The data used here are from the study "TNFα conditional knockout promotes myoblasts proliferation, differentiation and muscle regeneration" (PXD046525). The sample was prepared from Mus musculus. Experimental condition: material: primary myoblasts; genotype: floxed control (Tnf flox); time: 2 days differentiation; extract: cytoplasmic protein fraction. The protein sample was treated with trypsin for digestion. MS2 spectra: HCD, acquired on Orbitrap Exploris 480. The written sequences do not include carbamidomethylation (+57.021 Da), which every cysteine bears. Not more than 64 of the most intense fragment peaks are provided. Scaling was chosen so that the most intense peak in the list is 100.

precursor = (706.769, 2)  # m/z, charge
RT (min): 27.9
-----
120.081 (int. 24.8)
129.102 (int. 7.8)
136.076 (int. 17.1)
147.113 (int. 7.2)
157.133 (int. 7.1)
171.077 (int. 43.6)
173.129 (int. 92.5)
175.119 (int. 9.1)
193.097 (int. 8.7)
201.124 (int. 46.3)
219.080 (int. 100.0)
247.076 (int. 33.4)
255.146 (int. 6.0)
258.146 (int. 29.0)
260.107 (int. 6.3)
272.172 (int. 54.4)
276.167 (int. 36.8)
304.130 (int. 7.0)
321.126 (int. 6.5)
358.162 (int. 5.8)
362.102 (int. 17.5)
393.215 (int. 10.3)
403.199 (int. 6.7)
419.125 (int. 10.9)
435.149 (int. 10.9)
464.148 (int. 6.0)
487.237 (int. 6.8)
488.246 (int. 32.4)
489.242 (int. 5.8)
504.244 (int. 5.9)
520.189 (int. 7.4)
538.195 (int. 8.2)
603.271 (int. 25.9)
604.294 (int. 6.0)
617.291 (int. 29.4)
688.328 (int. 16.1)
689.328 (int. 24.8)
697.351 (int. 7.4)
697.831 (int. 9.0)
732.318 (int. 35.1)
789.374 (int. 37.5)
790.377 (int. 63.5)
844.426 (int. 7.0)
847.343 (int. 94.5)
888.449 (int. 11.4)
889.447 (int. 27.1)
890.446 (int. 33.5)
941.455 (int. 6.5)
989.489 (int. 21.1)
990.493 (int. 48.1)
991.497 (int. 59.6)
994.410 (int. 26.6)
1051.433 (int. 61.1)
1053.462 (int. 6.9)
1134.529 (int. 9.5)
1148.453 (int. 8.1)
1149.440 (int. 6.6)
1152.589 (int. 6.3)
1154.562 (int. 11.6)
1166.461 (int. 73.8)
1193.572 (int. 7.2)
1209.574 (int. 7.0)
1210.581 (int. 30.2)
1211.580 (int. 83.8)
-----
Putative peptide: DMDGFDEDSEPR
Probability correct: 99%
Not ruled out: none in contention
Mods: none
Elemental formula: C56H81N15O26S
Matched intensity: 40%
Bonds covered: 9 of 11
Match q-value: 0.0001
Protein: 45 kDa calcium-binding protein (Sdf4, Q61112)
Protein positions: 85-96
Protein's organism: Mus musculus
Neutral mass: 1411.523 Da
Stretches of unproven order: D1-M2, S9-E10
Assigned peaks:
-----
120.081 (int. 24.8) Imm-F
129.102 (int. 7.8) ?
136.076 (int. 17.1) ?
147.113 (int. 7.2) ?
157.133 (int. 7.1) ?
171.077 (int. 43.6) ?
173.129 (int. 92.5) ?
175.119 (int. 9.1) y(1)
193.097 (int. 8.7) ?
201.124 (int. 46.3) ?
219.080 (int. 100.0) a(2)
247.076 (int. 33.4) b(2)
255.146 (int. 6.0) y(2)-NH3
258.146 (int. 29.0) ?
260.107 (int. 6.3) ?
272.172 (int. 54.4) y(2)
276.167 (int. 36.8) ?
304.130 (int. 7.0) ?
321.126 (int. 6.5) ?
358.162 (int. 5.8) ?
362.102 (int. 17.5) b(3)
393.215 (int. 10.3) ?
403.199 (int. 6.7) ?
419.125 (int. 10.9) b(4)
435.149 (int. 10.9) int(DGFD)
464.148 (int. 6.0) ?
487.237 (int. 6.8) ?
488.246 (int. 32.4) y(4)
489.242 (int. 5.8) ?
504.244 (int. 5.9) ?
520.189 (int. 7.4) ?
538.195 (int. 8.2) ?
603.271 (int. 25.9) y(5)
604.294 (int. 6.0) ?
617.291 (int. 29.4) ?
688.328 (int. 16.1) ?
689.328 (int. 24.8) ?
697.351 (int. 7.4) ?
697.831 (int. 9.0) ?
732.318 (int. 35.1) y(6)
789.374 (int. 37.5) ?
790.377 (int. 63.5) ?
844.426 (int. 7.0) ?
847.343 (int. 94.5) y(7)
888.449 (int. 11.4) ?
889.447 (int. 27.1) ?
890.446 (int. 33.5) ?
941.455 (int. 6.5) ?
989.489 (int. 21.1) ?
990.493 (int. 48.1) ?
991.497 (int. 59.6) ?
994.410 (int. 26.6) y(8)
1051.433 (int. 61.1) y(9)
1053.462 (int. 6.9) ?
1134.529 (int. 9.5) ?
1148.453 (int. 8.1) y(10)-H2O
1149.440 (int. 6.6) y(10)-NH3
1152.589 (int. 6.3) ?
1154.562 (int. 11.6) ?
1166.461 (int. 73.8) y(10)
1193.572 (int. 7.2) ?
1209.574 (int. 7.0) ?
1210.581 (int. 30.2) ?
1211.580 (int. 83.8) ?
-----
Probable co-eluting peptide: TVGYTVTAPEDTR, 2+, precursor 705.35. Ions: b(2) = 201.124, b(3) = 258.146, y(2) = 276.167, y(5) = 617.291, y(6) = 688.328, y(7) = 789.374, y(9) = 989.489, b(11) = 1134.529, y(11) = 1209.574